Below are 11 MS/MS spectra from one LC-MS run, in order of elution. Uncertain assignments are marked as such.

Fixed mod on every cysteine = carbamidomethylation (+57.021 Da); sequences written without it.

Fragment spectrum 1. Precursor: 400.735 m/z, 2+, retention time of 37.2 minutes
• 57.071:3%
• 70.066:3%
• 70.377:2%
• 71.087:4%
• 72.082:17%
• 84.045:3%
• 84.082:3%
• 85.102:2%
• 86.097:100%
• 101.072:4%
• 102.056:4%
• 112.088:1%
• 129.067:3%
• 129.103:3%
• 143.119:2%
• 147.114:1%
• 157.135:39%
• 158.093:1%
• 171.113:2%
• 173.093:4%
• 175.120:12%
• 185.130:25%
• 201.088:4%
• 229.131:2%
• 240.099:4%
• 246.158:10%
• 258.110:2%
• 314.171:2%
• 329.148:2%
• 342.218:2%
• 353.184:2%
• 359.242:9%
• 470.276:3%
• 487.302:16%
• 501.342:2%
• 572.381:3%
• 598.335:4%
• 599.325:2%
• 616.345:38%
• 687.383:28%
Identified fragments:
175.120  y1
246.158  y2
359.242  y3
487.302  y4
616.345  y5
687.383  y6
185.130  b2
314.171  b3
158.093  y1-NH3
229.131  y2-NH3
342.218  y3-NH3
470.276  y4-NH3
598.335  y5-H2O
599.325  y5-NH3
157.135  a2
173.093  internal AE-CO
201.088  internal AE
240.099  internal EQ-H2O
258.110  internal EQ
329.148  internal AEQ
84.045  immonium E-H2O
86.097  immonium L/I
101.072  immonium Q
102.056  immonium E
112.088  immonium R-NH3
Putative IDs:
1) LAEQLAR (prob. 95%)

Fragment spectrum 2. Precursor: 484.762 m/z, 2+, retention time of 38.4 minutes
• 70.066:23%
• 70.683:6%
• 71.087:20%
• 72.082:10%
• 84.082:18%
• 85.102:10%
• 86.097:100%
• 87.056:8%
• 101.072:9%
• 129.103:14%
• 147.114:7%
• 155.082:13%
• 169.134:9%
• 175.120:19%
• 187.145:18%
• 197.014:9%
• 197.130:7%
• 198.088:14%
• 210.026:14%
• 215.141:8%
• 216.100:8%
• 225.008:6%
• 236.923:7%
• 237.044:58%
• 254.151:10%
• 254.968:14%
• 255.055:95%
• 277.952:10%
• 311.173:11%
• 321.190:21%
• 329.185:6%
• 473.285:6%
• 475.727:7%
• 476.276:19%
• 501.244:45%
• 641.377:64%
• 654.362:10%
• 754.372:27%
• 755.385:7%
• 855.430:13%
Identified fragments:
175.120  y1
501.244  y4
855.430  y8
215.141  b2
197.130  b2-H2O
254.151  b3-H2O
187.145  a2
311.173  internal VPN
70.066  immonium P
72.082  immonium V
86.097  immonium L/I
87.056  immonium N
Putative IDs:
1) LTGPVPNDR (prob. 70%)
2) other (prob. 30%)

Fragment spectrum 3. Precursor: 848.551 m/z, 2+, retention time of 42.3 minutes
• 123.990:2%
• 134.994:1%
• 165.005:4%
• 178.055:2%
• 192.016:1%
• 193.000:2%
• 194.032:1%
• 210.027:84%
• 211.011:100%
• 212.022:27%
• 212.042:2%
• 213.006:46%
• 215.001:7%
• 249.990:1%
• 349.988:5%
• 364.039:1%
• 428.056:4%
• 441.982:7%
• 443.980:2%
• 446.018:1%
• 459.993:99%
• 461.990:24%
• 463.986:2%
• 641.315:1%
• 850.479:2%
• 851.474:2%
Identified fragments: none
Putative IDs: unknown

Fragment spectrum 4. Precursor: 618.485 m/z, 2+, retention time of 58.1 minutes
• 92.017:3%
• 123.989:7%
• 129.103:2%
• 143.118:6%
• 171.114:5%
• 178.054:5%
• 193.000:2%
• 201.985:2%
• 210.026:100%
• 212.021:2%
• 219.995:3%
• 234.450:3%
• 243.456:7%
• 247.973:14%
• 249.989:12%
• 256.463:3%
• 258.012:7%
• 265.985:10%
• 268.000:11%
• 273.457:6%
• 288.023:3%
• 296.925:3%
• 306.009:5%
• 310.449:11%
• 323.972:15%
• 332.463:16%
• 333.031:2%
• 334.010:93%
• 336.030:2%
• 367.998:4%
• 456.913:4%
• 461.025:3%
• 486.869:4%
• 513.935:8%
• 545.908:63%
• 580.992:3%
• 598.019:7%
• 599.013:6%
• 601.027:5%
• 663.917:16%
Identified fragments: none
Putative IDs: unknown

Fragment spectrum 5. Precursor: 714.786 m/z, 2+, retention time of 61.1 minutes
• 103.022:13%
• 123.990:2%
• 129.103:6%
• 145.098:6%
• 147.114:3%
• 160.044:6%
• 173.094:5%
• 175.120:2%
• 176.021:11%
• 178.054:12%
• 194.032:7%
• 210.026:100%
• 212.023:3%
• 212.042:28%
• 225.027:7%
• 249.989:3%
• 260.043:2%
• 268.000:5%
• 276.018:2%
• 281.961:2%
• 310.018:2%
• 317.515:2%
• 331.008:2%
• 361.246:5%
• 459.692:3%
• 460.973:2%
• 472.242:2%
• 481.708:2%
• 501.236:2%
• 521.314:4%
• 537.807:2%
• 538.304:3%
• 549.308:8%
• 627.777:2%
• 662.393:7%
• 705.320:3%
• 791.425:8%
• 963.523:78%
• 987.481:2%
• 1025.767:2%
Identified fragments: none
Putative IDs: none found

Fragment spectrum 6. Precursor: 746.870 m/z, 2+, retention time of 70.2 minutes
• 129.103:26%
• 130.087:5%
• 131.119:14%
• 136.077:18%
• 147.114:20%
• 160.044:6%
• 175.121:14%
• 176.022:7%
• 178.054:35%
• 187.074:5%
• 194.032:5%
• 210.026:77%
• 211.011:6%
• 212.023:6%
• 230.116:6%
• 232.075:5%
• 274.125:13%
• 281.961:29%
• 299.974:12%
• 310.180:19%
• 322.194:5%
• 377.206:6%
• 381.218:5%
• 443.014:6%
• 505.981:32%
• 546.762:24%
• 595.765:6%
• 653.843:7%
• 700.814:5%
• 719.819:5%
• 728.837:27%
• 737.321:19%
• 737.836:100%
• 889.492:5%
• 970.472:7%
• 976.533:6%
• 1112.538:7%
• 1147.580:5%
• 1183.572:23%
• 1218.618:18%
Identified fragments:
147.114  y1
310.180  y2
381.218  y3
653.843  y12²⁺
187.074  b2
970.472  b9
1112.538  b11
1183.572  b12
129.103  y1-H2O
130.087  y1-NH3
1147.580  y10-NH3
1218.618  y11-NH3
230.116  a3
136.077  immonium Y
Putative IDs:
1) GEAAQIREDAAAYK (prob. 75%)
2) other (prob. 25%)

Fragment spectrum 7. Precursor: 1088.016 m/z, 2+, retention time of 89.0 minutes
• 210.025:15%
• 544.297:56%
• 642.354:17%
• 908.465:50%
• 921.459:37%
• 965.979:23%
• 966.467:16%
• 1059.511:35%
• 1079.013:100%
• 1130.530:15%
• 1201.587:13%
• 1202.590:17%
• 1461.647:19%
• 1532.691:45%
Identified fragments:
642.354  y5
1059.511  y9
1130.530  y10
1201.587  y11
1461.647  y13
1532.691  y14
1079.013  prec-H2O²⁺
1202.590  y11+i
Putative IDs:
1) GITSANVAEMAASSENPEIQR (prob. 90%)

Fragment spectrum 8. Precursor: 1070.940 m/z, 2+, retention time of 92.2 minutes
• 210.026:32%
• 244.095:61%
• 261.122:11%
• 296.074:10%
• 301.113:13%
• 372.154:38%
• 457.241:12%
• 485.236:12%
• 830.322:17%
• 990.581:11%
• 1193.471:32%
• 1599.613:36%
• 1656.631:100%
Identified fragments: none
Putative IDs: unknown

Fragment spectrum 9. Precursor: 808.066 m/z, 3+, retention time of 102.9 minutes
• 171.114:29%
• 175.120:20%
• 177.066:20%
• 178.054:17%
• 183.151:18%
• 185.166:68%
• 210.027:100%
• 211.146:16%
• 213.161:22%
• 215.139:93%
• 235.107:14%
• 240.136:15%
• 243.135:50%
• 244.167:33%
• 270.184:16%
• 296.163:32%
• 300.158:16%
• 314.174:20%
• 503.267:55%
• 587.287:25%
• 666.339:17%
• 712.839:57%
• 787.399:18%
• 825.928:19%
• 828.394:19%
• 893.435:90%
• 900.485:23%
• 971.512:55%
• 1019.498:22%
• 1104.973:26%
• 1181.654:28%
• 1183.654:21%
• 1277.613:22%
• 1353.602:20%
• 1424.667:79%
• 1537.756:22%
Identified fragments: none
Putative IDs: unidentified

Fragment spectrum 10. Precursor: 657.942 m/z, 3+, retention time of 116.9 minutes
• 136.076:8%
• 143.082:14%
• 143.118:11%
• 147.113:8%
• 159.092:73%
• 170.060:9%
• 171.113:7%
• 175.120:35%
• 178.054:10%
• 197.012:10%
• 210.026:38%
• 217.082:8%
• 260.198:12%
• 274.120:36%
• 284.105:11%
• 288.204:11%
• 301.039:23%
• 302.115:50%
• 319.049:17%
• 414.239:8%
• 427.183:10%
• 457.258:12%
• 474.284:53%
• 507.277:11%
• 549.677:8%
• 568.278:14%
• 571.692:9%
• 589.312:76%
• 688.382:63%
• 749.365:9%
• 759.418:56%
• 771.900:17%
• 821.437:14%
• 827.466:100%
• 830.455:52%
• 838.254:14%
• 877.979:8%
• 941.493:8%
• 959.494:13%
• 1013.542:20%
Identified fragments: none
Putative IDs: none found

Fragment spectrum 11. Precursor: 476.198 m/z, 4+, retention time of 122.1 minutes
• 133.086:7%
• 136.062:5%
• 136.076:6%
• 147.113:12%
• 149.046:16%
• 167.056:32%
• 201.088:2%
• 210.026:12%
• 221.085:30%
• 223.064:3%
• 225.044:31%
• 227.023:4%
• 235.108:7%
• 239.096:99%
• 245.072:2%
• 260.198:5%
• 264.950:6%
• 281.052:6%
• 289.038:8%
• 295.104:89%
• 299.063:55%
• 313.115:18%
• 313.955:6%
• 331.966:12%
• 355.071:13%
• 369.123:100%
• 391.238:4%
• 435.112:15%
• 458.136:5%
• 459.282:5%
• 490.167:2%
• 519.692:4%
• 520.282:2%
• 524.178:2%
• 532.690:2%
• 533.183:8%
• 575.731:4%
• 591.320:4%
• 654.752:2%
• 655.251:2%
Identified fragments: none
Putative IDs: none found

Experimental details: Protease for the digest: trypsin. The instrument in this experiment was Q Exactive.